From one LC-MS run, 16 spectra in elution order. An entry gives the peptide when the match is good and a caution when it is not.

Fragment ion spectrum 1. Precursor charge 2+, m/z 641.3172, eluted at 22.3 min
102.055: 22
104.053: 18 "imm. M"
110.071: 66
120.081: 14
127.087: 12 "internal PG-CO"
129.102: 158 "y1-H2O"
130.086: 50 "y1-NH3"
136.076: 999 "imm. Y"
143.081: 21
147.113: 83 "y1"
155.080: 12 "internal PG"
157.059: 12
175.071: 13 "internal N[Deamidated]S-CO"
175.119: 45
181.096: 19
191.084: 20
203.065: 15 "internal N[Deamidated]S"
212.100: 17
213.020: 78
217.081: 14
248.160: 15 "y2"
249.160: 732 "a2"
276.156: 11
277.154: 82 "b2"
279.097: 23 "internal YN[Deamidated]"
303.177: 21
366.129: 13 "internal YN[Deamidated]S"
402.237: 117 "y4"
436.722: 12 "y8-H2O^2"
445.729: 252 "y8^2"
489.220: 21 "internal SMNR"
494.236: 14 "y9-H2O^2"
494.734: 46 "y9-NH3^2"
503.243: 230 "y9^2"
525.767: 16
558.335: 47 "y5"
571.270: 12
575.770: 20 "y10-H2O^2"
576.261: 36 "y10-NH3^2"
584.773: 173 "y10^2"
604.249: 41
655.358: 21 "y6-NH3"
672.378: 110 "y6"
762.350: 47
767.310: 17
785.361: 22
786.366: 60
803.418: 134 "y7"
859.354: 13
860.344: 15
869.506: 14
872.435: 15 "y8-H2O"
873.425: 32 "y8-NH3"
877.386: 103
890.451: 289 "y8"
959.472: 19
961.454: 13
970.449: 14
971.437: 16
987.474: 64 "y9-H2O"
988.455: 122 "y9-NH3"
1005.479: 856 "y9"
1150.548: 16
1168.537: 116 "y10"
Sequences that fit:
  LYN[Deamidated]SMNRPGTK - 99%
Mods: deamidation on N3
Share of listed intensity explained: 86%
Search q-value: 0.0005

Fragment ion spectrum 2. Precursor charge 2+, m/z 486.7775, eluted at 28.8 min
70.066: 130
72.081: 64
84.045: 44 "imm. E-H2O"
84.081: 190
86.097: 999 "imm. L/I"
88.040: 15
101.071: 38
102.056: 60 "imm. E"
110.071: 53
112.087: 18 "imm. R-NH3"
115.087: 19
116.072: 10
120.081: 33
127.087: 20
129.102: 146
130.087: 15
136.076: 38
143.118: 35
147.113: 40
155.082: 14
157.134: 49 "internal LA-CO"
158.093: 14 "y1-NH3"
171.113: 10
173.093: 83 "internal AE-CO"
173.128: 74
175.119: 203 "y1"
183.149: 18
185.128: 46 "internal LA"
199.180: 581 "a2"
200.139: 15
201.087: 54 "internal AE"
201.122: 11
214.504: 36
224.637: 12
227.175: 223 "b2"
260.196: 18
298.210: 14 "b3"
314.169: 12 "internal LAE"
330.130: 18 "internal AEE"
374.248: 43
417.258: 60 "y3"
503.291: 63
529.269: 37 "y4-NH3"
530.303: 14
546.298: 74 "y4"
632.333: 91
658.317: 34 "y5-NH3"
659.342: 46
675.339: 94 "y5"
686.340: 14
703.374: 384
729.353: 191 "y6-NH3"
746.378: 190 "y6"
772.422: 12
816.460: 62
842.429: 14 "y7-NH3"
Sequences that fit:
  LLAEEAK[Carbamyl]R - 85%
  none of these - 15%
Mods: carbamylation on K7
Share of listed intensity explained: 64%
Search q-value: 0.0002

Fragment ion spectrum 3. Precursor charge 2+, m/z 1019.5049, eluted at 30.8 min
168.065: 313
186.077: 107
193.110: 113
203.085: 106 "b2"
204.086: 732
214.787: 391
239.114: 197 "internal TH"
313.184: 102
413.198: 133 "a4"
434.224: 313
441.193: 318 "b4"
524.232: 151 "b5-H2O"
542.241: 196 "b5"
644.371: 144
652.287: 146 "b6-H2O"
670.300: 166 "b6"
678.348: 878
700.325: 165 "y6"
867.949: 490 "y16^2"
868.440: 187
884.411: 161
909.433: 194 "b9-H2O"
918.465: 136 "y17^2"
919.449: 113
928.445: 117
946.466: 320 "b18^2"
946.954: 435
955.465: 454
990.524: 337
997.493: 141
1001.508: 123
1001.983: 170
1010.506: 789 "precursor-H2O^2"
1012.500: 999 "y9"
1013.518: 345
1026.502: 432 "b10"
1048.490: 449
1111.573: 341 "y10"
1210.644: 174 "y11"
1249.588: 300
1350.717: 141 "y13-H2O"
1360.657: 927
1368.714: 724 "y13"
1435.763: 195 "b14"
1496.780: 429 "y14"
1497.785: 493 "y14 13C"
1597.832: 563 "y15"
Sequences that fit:
  MATHTQGTVVPSKPFSAEK with a sodium ion in place of a proton (+21.982 Da); the site is not settled - 90%

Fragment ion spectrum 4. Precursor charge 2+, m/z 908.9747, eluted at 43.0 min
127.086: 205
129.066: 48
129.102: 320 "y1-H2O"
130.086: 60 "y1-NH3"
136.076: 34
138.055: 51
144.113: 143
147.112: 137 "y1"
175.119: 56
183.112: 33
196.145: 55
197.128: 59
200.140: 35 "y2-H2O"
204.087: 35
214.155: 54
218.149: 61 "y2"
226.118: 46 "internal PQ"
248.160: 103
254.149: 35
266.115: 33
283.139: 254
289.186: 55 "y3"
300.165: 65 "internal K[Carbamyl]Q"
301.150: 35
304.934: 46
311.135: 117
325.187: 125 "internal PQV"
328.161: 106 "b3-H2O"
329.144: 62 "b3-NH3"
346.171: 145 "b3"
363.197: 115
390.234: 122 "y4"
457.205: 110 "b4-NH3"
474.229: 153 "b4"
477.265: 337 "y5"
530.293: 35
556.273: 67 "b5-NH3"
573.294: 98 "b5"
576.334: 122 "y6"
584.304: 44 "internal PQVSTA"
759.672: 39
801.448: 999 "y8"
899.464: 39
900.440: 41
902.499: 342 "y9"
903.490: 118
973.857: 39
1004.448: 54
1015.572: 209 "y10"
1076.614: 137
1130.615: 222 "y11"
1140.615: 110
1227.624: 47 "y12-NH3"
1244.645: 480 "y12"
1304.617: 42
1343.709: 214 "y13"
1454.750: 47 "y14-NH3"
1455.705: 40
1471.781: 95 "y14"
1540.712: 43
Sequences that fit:
  SSK[Carbamyl]QVNDLTPQVSTAAK - 90%
Mods: carbamylation on K3
Share of listed intensity explained: 69%

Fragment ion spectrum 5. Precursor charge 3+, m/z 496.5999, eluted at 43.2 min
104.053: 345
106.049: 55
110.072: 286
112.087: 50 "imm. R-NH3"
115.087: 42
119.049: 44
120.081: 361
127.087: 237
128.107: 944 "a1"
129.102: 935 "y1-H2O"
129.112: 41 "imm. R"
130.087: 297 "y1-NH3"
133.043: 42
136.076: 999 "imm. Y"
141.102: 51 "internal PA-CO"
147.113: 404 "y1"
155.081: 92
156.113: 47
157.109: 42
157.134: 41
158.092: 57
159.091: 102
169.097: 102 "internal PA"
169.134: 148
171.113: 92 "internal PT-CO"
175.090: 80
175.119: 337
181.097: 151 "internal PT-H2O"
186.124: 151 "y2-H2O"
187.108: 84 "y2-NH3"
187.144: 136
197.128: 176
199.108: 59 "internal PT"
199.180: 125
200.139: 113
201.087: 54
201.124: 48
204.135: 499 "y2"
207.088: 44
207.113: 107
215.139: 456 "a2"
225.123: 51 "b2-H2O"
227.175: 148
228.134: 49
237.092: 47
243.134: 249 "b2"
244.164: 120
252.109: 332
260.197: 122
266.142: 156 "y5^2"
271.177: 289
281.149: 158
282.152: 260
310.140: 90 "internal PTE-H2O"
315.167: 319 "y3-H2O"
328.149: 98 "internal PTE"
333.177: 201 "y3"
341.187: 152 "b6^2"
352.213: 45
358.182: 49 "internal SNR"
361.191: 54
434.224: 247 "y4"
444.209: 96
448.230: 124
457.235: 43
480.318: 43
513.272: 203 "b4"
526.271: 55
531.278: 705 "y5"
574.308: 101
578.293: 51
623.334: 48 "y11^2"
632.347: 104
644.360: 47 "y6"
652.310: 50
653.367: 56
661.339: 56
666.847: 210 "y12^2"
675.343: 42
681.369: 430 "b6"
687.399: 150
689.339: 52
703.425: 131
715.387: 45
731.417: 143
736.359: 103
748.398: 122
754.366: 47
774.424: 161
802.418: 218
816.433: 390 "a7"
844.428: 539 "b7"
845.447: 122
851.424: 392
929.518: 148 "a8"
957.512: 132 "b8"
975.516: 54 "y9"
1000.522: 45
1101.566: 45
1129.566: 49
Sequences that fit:
  [Acetyl]-LSNRPAYLPTEGK - 85%
  none of these - 15%
Mods: acetylation on the N-terminus
Share of listed intensity explained: 57%
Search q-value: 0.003

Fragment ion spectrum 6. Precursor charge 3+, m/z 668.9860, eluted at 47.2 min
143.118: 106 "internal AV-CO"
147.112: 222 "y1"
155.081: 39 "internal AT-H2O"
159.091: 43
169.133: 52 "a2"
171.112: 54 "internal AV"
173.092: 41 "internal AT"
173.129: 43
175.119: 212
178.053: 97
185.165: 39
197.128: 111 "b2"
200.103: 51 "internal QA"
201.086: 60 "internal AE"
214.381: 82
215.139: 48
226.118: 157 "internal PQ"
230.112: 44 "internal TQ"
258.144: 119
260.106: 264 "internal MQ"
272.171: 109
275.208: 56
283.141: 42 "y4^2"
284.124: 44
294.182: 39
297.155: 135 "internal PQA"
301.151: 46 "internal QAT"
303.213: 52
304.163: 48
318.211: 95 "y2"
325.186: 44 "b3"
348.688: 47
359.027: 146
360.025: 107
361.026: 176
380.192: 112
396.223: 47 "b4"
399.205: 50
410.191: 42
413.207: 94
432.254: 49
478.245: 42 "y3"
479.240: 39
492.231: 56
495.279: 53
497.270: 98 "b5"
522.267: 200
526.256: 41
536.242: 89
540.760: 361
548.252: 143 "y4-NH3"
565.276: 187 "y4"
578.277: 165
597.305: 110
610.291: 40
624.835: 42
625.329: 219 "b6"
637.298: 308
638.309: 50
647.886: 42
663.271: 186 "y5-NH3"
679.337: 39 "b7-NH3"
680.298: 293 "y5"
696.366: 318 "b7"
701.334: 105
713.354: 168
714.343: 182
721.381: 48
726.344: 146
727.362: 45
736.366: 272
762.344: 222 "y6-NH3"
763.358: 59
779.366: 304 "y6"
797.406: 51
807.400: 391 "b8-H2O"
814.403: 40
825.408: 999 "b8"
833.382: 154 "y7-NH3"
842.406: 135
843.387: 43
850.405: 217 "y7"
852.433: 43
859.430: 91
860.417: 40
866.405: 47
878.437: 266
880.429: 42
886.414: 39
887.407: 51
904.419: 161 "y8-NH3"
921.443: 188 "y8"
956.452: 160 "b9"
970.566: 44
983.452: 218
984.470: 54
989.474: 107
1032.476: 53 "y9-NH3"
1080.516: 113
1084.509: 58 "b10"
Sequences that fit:
  VPQATQAEMQAAVDSC[Carbamidomethyl]K[Carbamyl]K - 85%
  none of these - 15%
Mods: carbamidomethylation on C16 and carbamylation on K17
Share of listed intensity explained: 51%
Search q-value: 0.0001

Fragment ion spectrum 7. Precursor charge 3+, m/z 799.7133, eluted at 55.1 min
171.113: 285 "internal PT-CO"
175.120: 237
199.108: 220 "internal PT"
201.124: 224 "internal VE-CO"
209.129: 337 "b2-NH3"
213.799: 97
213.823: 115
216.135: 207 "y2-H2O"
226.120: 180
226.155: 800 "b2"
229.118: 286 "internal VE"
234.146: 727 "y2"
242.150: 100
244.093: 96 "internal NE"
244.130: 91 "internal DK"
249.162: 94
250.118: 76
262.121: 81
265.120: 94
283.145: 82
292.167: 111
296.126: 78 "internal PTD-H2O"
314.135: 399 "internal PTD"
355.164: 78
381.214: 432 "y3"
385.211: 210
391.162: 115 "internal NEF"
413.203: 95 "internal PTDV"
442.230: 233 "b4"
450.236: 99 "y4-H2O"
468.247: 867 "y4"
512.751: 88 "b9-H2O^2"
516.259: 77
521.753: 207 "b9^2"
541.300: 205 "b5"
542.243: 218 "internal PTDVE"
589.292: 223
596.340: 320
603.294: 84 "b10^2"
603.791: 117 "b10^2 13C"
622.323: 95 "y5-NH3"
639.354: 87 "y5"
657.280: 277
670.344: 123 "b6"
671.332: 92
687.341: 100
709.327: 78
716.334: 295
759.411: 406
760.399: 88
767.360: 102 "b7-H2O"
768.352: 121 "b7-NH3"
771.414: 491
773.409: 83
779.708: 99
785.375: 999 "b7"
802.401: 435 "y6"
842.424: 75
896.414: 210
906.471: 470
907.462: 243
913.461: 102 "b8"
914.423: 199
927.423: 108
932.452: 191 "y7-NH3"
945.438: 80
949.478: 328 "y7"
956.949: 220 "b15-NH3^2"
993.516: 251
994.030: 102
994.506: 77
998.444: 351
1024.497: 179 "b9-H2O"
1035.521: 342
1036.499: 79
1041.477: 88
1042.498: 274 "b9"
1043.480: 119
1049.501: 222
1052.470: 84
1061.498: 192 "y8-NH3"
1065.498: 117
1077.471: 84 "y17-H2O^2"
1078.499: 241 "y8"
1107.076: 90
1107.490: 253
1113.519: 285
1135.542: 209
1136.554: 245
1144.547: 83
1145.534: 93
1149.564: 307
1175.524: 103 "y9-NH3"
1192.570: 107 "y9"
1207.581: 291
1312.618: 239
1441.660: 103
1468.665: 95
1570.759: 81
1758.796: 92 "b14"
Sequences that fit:
  KPTDVEDKEYNEFYK[Carbamyl]SFSK - 85%
  none of these - 15%
Mods: carbamylation on K15
Share of listed intensity explained: 52%
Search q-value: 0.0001

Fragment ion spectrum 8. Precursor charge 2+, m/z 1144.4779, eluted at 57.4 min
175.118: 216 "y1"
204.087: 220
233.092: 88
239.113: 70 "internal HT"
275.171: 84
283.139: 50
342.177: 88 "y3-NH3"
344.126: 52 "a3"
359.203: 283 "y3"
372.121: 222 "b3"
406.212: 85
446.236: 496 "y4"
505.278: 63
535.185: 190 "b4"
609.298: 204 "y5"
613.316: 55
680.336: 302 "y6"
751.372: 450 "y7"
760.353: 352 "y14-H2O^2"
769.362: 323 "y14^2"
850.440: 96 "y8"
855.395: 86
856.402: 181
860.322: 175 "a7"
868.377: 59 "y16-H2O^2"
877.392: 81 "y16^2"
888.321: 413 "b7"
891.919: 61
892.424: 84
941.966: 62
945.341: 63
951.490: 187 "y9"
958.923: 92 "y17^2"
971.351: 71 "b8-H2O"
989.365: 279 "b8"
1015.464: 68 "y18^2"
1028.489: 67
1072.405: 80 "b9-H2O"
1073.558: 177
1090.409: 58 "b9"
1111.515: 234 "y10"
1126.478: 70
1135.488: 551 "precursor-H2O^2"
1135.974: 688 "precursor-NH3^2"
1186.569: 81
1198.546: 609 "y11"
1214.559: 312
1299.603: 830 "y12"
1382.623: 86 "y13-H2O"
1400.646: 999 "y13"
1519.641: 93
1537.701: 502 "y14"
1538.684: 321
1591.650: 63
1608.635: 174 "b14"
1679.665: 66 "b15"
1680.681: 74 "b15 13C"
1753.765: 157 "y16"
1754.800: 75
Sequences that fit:
  C[Pyro-carbamidomethyl]DIYSEHTTSC[Carbamidomethyl]TVAAYSPSR - 75%
  none of these - 25%

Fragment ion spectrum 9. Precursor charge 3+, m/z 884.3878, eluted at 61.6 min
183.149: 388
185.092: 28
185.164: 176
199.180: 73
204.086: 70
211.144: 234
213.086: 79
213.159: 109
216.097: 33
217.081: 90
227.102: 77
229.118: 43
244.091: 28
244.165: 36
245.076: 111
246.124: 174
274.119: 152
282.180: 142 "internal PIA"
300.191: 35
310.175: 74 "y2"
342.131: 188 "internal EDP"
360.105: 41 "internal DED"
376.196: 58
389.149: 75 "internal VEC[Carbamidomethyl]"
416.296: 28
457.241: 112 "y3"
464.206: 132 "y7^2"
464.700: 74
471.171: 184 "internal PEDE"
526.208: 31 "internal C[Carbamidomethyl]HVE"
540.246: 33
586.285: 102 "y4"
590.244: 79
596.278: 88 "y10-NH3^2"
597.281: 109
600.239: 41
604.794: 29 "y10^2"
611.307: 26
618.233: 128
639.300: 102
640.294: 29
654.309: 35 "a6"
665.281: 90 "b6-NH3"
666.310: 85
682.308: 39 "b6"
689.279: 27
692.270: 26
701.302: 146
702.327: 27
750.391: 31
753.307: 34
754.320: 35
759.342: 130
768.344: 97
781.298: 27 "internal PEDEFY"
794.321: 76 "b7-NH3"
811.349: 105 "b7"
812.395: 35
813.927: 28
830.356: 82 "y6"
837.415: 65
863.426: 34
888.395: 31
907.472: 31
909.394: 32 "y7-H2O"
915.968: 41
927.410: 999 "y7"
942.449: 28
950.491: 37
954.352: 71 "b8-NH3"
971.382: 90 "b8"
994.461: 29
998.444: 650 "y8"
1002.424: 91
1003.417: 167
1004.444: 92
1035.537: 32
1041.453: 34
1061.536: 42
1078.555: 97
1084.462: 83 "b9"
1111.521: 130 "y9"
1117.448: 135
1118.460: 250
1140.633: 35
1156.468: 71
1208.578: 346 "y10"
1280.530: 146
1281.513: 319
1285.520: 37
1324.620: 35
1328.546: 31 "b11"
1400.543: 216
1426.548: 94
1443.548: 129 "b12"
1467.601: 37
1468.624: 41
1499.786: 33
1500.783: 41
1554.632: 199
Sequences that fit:
  GGK[Carbamyl]C[Carbamidomethyl]HVEC[Carbamidomethyl]LDEDPIAPEDEFYK - 90%
Mods: carbamylation on K3, carbamidomethylation on C4 and carbamidomethylation on C8
Share of listed intensity explained: 42%

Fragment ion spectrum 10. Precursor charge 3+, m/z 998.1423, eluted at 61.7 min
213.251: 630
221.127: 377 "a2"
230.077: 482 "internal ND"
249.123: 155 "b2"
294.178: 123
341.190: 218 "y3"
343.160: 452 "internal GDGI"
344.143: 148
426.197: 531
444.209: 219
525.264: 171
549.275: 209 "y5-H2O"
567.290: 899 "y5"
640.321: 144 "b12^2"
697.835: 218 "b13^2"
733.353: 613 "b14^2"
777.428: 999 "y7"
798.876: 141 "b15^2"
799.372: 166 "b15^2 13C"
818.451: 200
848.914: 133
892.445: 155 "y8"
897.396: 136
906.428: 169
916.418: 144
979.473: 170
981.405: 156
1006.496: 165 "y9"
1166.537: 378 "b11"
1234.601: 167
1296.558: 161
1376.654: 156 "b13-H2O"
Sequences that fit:
  TFGDGIIHTSHIDAMVEC[Carbamidomethyl]NDPLPEHGK with an M+2 precursor - 85%
  TFGDGIIHTSHIDAMVEC[Carbamidomethyl]N[Deamidated]DPLPEHGK with an M+1 precursor - 5%
Either deamidation, or the instrument picked a heavier isotope.
Mods: carbamidomethylation on C18
Share of listed intensity explained: 65%
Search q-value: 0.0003

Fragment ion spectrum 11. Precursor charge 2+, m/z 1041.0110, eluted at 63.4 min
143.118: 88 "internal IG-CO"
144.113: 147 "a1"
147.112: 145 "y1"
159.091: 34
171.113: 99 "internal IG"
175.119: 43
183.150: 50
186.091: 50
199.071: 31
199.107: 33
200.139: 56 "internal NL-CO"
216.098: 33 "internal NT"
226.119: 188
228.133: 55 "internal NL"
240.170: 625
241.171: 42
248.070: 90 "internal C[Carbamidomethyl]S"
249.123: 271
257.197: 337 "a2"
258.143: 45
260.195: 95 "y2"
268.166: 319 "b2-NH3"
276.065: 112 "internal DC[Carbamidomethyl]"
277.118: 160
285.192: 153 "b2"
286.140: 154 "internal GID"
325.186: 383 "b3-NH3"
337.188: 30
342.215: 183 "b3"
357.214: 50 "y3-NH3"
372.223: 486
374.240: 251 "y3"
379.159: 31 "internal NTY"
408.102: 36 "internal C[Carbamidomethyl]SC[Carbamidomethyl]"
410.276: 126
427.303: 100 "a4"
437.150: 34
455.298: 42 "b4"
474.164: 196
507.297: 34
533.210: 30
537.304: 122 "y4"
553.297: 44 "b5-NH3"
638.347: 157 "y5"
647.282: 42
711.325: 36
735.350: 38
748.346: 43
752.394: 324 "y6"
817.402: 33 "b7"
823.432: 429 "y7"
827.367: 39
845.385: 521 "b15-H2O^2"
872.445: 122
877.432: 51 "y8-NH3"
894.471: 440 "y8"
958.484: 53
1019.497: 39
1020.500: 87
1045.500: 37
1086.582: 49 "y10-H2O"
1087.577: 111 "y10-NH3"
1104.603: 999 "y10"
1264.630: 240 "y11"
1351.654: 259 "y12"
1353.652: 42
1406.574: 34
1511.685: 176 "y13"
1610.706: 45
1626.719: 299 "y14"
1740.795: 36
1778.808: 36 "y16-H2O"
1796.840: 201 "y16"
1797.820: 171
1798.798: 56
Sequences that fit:
  K[Carbamyl]IGIDC[Carbamidomethyl]SC[Carbamidomethyl]PIAANTYNLK - 90%
Mods: carbamylation on K1, carbamidomethylation on C6 and carbamidomethylation on C8
Share of listed intensity explained: 68%

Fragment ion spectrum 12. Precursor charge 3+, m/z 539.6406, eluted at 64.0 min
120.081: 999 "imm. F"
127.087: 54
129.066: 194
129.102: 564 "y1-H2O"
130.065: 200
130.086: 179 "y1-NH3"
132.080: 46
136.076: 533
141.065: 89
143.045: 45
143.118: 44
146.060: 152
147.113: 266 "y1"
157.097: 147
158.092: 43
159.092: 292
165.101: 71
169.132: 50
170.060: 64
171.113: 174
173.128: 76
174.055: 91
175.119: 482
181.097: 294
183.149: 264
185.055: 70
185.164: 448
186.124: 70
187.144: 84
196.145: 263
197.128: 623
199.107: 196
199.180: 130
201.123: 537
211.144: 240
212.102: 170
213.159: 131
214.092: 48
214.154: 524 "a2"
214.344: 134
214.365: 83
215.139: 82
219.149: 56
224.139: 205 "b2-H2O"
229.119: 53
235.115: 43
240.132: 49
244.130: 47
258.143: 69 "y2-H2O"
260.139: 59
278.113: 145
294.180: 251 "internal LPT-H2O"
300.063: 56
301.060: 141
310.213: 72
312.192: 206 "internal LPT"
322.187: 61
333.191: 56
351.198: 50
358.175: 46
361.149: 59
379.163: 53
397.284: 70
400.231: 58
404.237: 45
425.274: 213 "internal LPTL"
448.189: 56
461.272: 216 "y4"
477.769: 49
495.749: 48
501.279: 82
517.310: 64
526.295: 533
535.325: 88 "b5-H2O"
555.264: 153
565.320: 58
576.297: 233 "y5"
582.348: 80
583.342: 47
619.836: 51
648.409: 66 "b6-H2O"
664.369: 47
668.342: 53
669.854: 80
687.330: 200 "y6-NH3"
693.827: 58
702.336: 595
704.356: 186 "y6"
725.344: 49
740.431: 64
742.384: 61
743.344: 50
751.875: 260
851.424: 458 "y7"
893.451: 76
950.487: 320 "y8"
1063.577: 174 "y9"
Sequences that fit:
  QLPTLIVFQDGKEK with an M+1 precursor - 99%
Mods: none
Share of listed intensity explained: 34%
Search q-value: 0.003

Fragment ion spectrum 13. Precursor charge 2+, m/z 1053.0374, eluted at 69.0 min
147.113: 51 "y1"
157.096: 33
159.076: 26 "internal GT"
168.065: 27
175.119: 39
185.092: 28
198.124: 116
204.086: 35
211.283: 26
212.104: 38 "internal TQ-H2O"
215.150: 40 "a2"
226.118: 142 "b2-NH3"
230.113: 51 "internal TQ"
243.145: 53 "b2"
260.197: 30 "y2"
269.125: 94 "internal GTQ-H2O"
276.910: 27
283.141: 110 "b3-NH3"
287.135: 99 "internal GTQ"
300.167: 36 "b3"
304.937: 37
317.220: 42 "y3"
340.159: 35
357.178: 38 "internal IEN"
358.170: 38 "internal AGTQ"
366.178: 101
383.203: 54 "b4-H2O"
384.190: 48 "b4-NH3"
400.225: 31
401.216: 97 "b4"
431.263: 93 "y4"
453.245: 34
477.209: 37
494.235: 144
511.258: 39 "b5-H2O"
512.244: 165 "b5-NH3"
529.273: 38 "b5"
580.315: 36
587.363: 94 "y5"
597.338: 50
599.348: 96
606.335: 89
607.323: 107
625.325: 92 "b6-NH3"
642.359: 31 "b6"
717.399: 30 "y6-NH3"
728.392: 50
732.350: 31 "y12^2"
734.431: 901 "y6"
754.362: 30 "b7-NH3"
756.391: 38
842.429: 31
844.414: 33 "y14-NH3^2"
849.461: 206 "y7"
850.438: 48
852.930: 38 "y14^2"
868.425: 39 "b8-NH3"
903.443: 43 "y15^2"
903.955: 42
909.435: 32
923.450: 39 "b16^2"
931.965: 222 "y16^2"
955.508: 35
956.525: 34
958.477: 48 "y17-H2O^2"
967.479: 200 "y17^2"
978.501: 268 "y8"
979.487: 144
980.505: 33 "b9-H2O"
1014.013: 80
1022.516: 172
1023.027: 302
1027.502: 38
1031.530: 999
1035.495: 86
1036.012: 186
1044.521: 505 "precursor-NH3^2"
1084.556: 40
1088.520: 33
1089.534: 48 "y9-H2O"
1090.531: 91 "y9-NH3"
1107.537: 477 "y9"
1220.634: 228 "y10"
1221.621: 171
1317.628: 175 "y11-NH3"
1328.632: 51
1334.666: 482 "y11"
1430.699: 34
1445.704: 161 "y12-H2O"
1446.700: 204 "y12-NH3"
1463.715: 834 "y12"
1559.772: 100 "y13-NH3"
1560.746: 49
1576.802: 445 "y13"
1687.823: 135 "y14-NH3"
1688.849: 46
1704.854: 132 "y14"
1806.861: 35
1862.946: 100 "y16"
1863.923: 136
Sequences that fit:
  K[Carbamyl]AGTQIENIEEDFRNGLK - 85%
  none of these - 15%
Mods: carbamylation on K1
Share of listed intensity explained: 66%

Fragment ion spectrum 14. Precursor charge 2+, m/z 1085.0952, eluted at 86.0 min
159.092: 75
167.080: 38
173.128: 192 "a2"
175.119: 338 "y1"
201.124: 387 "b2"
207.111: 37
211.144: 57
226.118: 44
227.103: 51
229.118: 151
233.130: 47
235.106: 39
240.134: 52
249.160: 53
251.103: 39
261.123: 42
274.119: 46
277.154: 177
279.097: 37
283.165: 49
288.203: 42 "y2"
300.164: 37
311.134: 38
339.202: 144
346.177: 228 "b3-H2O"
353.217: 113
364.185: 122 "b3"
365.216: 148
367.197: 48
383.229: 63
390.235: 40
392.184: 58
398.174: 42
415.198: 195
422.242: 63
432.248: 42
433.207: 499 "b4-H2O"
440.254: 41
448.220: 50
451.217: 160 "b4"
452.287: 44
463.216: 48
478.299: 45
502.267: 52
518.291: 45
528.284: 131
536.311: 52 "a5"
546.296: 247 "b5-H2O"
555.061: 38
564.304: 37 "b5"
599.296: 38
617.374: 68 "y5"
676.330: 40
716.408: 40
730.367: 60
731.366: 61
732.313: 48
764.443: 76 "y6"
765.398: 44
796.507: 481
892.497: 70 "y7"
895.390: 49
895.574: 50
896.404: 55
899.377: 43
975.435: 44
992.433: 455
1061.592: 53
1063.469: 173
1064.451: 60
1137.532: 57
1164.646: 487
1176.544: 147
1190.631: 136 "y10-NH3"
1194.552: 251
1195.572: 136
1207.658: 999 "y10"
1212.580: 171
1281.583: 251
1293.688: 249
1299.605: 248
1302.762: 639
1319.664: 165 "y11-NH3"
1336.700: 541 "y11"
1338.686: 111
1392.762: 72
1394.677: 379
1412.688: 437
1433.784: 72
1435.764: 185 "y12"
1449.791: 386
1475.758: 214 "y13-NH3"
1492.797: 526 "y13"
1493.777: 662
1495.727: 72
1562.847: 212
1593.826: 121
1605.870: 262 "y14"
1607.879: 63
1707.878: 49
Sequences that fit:
  SLYSILGVEPAFQFGTK[Carbamyl]LR - 90%
Mods: carbamylation on K17
Share of listed intensity explained: 37%
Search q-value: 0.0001

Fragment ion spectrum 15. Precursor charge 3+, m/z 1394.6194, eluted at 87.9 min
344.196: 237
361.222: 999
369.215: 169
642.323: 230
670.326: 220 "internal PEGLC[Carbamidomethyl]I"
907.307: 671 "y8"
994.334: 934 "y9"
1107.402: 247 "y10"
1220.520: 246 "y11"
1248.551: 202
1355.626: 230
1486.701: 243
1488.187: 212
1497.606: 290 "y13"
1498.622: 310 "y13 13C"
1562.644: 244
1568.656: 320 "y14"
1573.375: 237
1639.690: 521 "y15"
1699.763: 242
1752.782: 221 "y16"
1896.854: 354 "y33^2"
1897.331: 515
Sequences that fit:
  ALGFPEGLC[Carbamidomethyl]IQAYFAC[Carbamidomethyl]EKN[Deamidated]EELAANYLLSHGFDDDDS with an M+1 precursor - 60%
  ALGFPEGLC[Carbamidomethyl]IQ[Deamidated]AYFAC[Carbamidomethyl]EKNEELAANYLLSHGFDDDDS with an M+1 precursor - 15%
  ALGFPEGLC[Carbamidomethyl]IQAYFAC[Carbamidomethyl]EKNEELAANYLLSHGFDDDDS with an M+2 precursor - 15%
Either deamidation, or the instrument picked a heavier isotope.

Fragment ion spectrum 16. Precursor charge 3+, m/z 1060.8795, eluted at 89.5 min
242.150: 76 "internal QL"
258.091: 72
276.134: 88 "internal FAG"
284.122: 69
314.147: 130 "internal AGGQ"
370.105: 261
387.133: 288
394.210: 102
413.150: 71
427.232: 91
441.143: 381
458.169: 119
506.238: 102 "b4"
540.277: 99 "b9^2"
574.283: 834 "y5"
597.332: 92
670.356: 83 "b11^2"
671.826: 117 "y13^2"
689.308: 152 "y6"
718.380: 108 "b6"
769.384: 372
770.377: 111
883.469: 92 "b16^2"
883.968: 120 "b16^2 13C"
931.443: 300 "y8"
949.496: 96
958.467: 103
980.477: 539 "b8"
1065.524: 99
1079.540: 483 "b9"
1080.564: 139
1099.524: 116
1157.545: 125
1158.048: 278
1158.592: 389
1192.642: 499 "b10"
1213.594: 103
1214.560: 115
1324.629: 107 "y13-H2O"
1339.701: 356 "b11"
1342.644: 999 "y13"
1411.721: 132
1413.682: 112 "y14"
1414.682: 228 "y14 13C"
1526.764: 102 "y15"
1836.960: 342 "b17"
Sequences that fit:
  RYADVLFDVLFAGGQLAPGGSILEDPDQSK with an M+2 precursor - 90%
Mods: none
Share of listed intensity explained: 62%
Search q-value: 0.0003

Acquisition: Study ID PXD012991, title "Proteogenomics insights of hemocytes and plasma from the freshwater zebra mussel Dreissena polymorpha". The sample was prepared from Dreissena polymorpha. Digestion protease: trypsin. Note that the instrument was Q Exactive.